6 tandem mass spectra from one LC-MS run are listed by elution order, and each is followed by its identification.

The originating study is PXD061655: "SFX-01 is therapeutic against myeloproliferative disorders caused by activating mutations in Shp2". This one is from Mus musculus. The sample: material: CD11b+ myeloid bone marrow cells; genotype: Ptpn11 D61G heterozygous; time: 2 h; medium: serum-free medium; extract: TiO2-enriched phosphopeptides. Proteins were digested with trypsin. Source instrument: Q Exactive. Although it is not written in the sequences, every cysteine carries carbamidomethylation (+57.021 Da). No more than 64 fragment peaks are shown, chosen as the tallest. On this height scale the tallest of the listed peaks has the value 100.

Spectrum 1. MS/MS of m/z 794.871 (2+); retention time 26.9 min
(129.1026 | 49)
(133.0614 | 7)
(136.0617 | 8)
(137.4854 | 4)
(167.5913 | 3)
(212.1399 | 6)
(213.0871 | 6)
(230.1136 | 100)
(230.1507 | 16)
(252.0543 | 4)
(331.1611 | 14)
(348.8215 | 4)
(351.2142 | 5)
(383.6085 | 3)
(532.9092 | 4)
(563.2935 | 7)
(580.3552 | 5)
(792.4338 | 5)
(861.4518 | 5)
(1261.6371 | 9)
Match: TKPPRPDS[Phospho]PTTTPN
Chance of being right: 90%
Molecular formula: C64H106N19O26P | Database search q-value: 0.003 | Protein match: ETS-related transcription factor Elf-1 (Elf1, Q60775) | Protein positions: 180-193
Marked peaks: 133.0614 -> y1 | 212.1399 -> b2-H2O | 213.0871 -> y2-NH3 | 230.1136 -> y2 | 230.1507 -> b2 | 331.1611 -> y3 | 351.2142 -> PPR internal | 563.2935 -> PPRPD internal | 580.3552 -> b5 | 792.4338 -> b7 | 861.4518 -> b8-H3PO4 | 1261.6371 -> b12-H3PO4

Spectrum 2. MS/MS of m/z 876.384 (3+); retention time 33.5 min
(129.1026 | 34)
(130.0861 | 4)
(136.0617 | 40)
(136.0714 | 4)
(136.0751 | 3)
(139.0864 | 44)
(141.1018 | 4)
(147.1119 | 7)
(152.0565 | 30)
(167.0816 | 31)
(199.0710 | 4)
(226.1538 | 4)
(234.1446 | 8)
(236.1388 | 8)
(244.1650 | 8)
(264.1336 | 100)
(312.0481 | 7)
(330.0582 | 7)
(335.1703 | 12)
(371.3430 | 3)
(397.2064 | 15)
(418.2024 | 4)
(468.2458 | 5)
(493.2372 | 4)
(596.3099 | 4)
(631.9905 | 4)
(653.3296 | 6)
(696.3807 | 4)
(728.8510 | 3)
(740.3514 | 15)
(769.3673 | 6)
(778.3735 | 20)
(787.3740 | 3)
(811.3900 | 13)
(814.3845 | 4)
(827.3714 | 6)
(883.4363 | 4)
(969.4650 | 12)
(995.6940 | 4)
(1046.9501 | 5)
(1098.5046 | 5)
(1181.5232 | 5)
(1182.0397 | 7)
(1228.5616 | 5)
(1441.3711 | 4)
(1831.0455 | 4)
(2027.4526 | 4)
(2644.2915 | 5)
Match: S[Phospho]PPATGSAYGSSQKEESAASGGAAYSK isolated at M+1
Chance of being right: 98%
Molecular formula: C106H165N30O46P | Protein match: Thyroid hormone receptor-associated protein 3 (Thrap3, Q569Z6) | Protein positions: 320-346
Marked peaks: 129.1026 -> y1-H2O | 130.0861 -> y1-NH3 | 136.0751 -> imm(Y) | 147.1119 -> y1 | 167.0816 -> b2-H3PO4 | 234.1446 -> y2 | 264.1336 -> b3-H3PO4 | 335.1703 -> b4-H3PO4 | 397.2064 -> y3 | 468.2458 -> y4 | 493.2372 -> b6-H3PO4 | 596.3099 -> y6 | 653.3296 -> y7 | 740.3514 -> y8 | 811.3900 -> y9 | 814.3845 -> b9-H3PO4 | 969.4650 -> y11 | 1098.5046 -> y12 | 1181.5232 -> y25²⁺

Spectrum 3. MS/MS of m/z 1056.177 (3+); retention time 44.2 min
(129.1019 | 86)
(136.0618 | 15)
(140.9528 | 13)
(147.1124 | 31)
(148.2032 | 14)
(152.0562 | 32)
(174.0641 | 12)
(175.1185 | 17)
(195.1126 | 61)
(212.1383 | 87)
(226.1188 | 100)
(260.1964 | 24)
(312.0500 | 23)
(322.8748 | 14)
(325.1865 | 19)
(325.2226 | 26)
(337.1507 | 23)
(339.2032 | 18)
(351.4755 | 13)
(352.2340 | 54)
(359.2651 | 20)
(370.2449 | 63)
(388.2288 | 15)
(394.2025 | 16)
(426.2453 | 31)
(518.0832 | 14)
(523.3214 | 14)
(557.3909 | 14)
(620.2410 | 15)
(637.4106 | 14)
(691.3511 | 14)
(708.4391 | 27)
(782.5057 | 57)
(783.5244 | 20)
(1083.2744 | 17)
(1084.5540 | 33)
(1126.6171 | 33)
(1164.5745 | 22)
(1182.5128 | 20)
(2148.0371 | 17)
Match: KIQPQLPDEDGNHS[Phospho]DKEDEQPQVVVLK isolated at M+1
Chance of being right: 90%
Molecular formula: C132H214N37O51P | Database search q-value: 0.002 | Protein match: Uncharacterized protein KIAA1143 homolog (Q8K039) | Protein positions: 37-63
Marked peaks: 129.1019 -> y1-H2O | 147.1124 -> y1 | 260.1964 -> y2 | 325.1865 -> PQV internal | 339.2032 -> IQP internal | 352.2340 -> b3-H2O | 359.2651 -> y3 | 370.2449 -> b3 | 523.3214 -> PQVVV internal | 708.4391 -> b6 | 782.5057 -> y7

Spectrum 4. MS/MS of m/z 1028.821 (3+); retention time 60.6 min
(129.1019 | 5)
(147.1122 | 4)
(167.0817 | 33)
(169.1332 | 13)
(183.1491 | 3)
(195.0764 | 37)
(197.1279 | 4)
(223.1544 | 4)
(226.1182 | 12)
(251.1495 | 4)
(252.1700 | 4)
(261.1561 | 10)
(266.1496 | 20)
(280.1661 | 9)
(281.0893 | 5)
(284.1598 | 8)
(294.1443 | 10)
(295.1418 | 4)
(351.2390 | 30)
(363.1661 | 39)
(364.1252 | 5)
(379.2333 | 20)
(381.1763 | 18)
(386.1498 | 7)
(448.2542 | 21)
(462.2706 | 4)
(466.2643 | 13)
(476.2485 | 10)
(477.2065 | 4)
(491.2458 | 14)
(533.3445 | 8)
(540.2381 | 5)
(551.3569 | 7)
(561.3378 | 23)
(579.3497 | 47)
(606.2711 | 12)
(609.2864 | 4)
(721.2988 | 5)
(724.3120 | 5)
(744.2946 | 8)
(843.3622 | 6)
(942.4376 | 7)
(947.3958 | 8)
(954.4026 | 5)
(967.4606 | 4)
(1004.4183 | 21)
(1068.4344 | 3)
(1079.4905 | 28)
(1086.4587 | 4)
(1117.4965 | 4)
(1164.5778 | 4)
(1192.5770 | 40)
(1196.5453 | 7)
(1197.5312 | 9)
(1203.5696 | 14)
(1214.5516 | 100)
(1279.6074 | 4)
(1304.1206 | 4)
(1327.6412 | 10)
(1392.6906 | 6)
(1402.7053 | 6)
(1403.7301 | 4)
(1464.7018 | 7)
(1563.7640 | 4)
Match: IS[Phospho]PVSLPQCATGEVVHIPIGPEDDTENK isolated at M+2
Chance of being right: 98%
Molecular formula: C129H209N34O49PS | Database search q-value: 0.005 | Protein match: Proliferation marker protein Ki-67 (Mki67, E9PVX6) | Protein positions: 1733-1760
Marked peaks: 129.1019 -> y1-H2O | 147.1122 -> y1 | 169.1332 -> PV-CO internal | 197.1279 -> PV internal | 223.1544 -> HI-CO internal | 226.1182 -> PQ internal | 251.1495 -> HI internal | 261.1561 -> y2 | 266.1496 -> PVS-H2O internal | 280.1661 -> b3-H3PO4 | 281.0893 -> b2 | 284.1598 -> PVS internal | 364.1252 -> S[Phospho]PV internal | 379.2333 -> b4-H3PO4 | 386.1498 -> PQC internal | 466.2643 -> b5-H3PO4 | 477.2065 -> b4 | 491.2458 -> y4 | 579.3497 -> b6-H3PO4 | 606.2711 -> y5 | 609.2864 -> PIGPED internal | 721.2988 -> y6 | 947.3958 -> y8 | 1004.4183 -> y9 | 1117.4965 -> y10 | 1196.5453 -> y11-H2O | 1197.5312 -> y11-NH3 | 1203.5696 -> y22²⁺ | 1214.5516 -> y11 | 1327.6412 -> y12 | 1392.6906 -> y26-H2O²⁺ | 1464.7018 -> y13 | 1563.7640 -> y14

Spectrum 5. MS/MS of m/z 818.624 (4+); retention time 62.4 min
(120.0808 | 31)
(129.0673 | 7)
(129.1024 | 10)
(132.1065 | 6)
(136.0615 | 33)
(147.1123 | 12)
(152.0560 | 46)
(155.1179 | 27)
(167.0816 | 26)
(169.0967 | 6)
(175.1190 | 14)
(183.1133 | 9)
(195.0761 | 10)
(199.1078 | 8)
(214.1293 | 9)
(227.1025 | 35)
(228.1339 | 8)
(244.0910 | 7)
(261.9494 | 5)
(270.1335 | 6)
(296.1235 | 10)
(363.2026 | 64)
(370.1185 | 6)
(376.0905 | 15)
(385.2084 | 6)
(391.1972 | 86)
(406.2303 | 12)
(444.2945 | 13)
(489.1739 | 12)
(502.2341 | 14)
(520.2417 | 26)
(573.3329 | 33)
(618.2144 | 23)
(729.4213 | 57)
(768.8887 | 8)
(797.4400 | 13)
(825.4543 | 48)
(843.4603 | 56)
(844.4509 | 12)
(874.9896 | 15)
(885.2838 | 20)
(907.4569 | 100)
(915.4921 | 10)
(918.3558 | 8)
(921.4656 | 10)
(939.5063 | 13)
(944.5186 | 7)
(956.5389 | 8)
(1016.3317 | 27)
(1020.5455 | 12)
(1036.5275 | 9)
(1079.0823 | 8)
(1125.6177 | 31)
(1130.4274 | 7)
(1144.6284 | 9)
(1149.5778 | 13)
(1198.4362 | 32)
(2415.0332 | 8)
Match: RGS[Phospho]M[Oxidation]NNEMLS[Phospho]PEVGPVRDPLADGVEVLGR isolated at M+1
Chance of being right: 95%
Other possibilities: RGS[Phospho]MNNEM[Oxidation]LS[Phospho]PEVGPVRDPLADGVEVLGR isolated at M+1 - 5%
Molecular formula: C129H218N40O51P2S2 | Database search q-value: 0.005 | Protein match: Membrane-associated phosphatidylinositol transfer protein 1 (Pitpnm1, O35954) | Protein positions: 591-619
Marked peaks (top candidate): 175.1190 -> y1 | 214.1293 -> b2 | 244.0910 -> ADG internal | 370.1185 -> b6-NH3²⁺ | 385.2084 -> GVEV internal | 444.2945 -> y4 | 489.1739 -> NNEM internal | 573.3329 -> y5 | 729.4213 -> y7 | 825.4543 -> y16²⁺ | 844.4509 -> y8 | 874.9896 -> y17²⁺ | 885.2838 -> b7 | 915.4921 -> y9 | 918.3558 -> b8-H3PO4 | 939.5063 -> y18²⁺ | 1016.3317 -> b8 | 1079.0823 -> y21-H3PO4²⁺ | 1125.6177 -> y11 | 1144.6284 -> y22-H3PO4²⁺ | 1198.4362 -> b10-H3PO4

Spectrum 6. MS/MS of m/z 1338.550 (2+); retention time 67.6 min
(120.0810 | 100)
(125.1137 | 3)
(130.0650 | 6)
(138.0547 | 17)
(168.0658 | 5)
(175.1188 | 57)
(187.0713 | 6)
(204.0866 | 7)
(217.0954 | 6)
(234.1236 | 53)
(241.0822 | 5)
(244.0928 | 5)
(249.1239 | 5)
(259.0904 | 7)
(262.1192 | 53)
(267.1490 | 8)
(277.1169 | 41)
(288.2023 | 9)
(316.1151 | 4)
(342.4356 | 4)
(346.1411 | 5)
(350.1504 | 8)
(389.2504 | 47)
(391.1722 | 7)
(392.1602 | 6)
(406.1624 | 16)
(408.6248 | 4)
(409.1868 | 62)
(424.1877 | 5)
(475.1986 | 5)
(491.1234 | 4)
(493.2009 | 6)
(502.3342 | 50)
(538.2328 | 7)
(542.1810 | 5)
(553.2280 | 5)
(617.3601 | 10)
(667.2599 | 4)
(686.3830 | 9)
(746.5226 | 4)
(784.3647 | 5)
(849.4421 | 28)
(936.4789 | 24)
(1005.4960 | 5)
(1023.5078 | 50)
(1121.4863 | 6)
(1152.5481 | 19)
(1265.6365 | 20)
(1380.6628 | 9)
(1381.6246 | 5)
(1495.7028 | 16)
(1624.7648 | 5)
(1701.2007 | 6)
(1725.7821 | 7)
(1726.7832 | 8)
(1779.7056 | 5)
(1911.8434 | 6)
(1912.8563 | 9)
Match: NFFEEGETEDDLESSYS[Phospho]DITIR
Chance of being right: 98%
Molecular formula: C111H163N26O49P | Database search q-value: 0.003 | Protein match: Torsin-1A-interacting protein 1 (Tor1aip1, Q921T2) | Protein positions: 228-249
Marked peaks: 120.0810 -> imm(F) | 175.1188 -> y1 | 187.0713 -> EG internal | 234.1236 -> a2 | 241.0822 -> EE-H2O internal | 249.1239 -> FE-CO internal | 259.0904 -> EE internal | 262.1192 -> b2 | 277.1169 -> FE internal | 288.2023 -> y2 | 316.1151 -> EEG internal | 389.2504 -> y3 | 391.1722 -> b3-H2O | 392.1602 -> b3-NH3 | 406.1624 -> FEE internal | 409.1868 -> b3 | 424.1877 -> FFE internal | 502.3342 -> y4 | 538.2328 -> b4 | 553.2280 -> FFEE internal | 617.3601 -> y5 | 686.3830 -> y6-H3PO4 | 784.3647 -> y6 | 849.4421 -> y7-H3PO4 | 936.4789 -> y8-H3PO4 | 1023.5078 -> y9-H3PO4 | 1121.4863 -> y9 | 1152.5481 -> y10-H3PO4 | 1265.6365 -> y11-H3PO4 | 1380.6628 -> y12-H3PO4 | 1495.7028 -> y13-H3PO4 | 1725.7821 -> y15-H3PO4 | 1726.7832 -> y15-H3PO4 M+1 | 1911.8434 -> y17-H3PO4 | 1912.8563 -> y17-H3PO4 M+1